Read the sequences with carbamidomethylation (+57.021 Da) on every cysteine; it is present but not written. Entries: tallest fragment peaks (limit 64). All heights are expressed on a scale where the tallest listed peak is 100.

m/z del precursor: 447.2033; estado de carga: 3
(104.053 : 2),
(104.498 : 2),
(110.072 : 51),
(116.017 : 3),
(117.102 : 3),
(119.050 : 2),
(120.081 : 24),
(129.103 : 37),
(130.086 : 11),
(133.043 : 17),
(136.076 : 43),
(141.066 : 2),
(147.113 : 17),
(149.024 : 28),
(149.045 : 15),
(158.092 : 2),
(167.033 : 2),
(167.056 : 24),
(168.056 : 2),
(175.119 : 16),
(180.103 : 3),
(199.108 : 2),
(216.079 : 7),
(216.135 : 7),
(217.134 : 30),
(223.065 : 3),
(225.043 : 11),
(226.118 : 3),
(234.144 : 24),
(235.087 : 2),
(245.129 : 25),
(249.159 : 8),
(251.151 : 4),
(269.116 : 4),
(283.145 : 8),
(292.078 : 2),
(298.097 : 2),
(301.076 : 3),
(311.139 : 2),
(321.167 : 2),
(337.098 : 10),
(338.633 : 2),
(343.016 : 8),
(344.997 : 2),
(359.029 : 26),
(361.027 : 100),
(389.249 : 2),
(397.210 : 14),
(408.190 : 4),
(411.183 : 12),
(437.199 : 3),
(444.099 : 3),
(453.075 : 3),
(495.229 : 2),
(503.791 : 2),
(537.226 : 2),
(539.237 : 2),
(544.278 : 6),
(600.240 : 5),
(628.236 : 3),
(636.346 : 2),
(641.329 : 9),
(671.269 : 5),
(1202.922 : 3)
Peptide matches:
1) CLHCGAPFYSK, probability 99%
Formula: C59H86N16O16S2
Calculated monoisotopic mass: 1338.5849 Da
Precursor error: +2.4 ppm
Explained intensity: 42%
Cleavages seen: 7 of 10
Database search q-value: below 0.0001
Precursor neutral mass: 1338.588 Da
Stretches of unproven order: C1-H3, C4-G5
Marked peaks: 110.072: H immonium; 120.081: F immonium; 129.103: y1-H2O; 130.086: y1-NH3; 133.043: a1; 136.076: Y immonium; 147.113: y1; 199.108: y3²⁺; 216.135: y2-H2O; 226.118: int(GAP); 234.144: y2; 321.167: y5²⁺; 397.210: y3; 408.190: int(PFY); 411.183: b3; 544.278: y4; 600.240: a5; 628.236: b5; 641.329: y5

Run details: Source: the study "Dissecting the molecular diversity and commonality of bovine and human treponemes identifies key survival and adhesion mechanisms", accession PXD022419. Conditions of this sample: material: cell pellet. The protease used was trypsin. Measurements were performed with Q Exactive as the instrument.